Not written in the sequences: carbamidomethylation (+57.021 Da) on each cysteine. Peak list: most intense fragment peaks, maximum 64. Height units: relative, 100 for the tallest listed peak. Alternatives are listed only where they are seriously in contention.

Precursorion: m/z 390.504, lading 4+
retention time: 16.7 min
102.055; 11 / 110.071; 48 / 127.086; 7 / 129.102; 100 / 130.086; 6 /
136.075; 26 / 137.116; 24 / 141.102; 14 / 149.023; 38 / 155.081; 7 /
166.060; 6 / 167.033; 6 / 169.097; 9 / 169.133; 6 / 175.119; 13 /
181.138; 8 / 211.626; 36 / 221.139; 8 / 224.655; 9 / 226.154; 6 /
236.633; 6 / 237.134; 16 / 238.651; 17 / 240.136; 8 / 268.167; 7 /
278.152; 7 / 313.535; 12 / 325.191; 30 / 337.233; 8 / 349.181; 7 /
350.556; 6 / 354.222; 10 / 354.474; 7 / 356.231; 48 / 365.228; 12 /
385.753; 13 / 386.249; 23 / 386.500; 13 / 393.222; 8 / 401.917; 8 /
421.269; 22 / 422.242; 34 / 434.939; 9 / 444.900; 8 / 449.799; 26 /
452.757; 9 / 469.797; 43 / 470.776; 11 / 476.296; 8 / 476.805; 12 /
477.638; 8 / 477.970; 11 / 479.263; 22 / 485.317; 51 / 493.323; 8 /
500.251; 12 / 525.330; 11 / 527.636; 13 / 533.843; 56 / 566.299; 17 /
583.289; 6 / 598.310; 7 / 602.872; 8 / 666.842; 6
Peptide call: KKVHPAVVIRQRK
Posterior probability: 98%
PTMs: none
Calculated mass: 1557.9943 Da
From protein: Large ribosomal subunit protein uL14 (RPL23, P62829)
Species: Homo sapiens
Annotation:
| m/z | ion |
|---|---|
| 110.071 | imm(H) |
| 129.102 | b2^2 |
| 130.086 | y1-NH3 |
| 141.102 | int PA-CO |
| 169.097 | int PA |
| 221.139 | b6^3 |
| 237.134 | int VH |
| 238.651 | b4-NH3^2 |
| 356.231 | y9^3 |
| 365.228 | int KVH |
| 386.249 | precursor-NH3^4 |
| 386.500 | precursor-NH3^4 iso1 |
| 401.917 | y10^3 |
| 421.269 | b8-H2O^2 |
| 434.939 | y11^3 |
| 449.799 | y7^2 |
| 476.296 | b4-NH3 |
| 476.805 | y8-NH3^2 |
| 477.638 | y12^3 |
| 477.970 | y12^3 iso1 |
| 485.317 | y8^2 |
| 493.323 | b4 |
| 525.330 | y9-NH3^2 |
| 533.843 | y9^2 |

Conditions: Sampled organism(s): Homo sapiens. Proteins were cut into peptides with trypsin. Note that fragmentation was by HCD.